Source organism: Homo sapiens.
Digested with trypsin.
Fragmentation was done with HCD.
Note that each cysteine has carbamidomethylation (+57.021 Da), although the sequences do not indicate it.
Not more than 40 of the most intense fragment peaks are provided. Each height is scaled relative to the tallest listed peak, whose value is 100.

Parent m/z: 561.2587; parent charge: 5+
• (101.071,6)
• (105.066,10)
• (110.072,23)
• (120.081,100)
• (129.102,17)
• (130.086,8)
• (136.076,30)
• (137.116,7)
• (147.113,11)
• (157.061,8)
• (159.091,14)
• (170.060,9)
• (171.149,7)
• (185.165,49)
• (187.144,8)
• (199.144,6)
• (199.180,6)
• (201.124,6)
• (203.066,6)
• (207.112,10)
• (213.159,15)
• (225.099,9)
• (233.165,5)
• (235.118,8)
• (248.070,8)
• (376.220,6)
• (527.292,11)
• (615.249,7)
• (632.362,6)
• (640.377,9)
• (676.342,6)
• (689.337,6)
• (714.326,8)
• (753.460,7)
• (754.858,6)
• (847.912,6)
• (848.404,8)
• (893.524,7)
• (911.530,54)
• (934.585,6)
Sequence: WQEGNVFSCSVMHEALHNHYTQK
Estimated confidence: toss-up, 40%
Not ruled out: WQ[Deamidated]QGNVFSCSVMHEALHNHYTQK [long shot, 15%]; WQQGN[Deamidated]VFSCSVMHEALHNHYTQK [long shot, 15%]; WQQ[Deamidated]GNVFSCSVMHEALHNHYTQK [long shot, 10%]
Identified fragments under the best match:
ion	m/z
y1	147.113
y3	376.220
y5	676.342
y11^2	689.337
y12^2	754.858
y14^2	847.912
b5	615.249
b6	714.326
y1-18	129.102
y1-17	130.086
int(SC)	248.070
imm(Q)	101.071
imm(H)	110.072
imm(F)	120.081
imm(Y)	136.076
imm(W)	159.091